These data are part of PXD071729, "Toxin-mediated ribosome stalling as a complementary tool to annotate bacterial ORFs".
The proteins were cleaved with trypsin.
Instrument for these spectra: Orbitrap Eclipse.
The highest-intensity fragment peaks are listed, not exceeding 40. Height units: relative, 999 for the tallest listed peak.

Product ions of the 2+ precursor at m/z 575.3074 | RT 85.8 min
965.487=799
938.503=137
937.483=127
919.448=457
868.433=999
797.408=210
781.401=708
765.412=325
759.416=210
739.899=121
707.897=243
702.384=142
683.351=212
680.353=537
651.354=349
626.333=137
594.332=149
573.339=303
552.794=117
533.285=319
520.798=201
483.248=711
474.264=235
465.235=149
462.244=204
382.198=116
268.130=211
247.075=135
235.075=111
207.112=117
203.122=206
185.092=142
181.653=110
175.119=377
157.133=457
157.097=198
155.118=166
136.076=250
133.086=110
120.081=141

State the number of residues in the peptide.
10 amino acid residues.

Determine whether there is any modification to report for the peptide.
None to report.

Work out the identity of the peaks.
175.119	y1+ +R
462.244	y3+ +TW
533.285	y4+ +A
680.353	y5+ +F
781.401	y6+ +T
868.433	y7+ +S
965.487	y8+ +P
483.248	y8++
382.198	y6-H2O++
157.133	a2+
157.097	int. PS-CO
185.092	int. PS
120.081	imm. F

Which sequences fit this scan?
ALPSTFATWR, 99%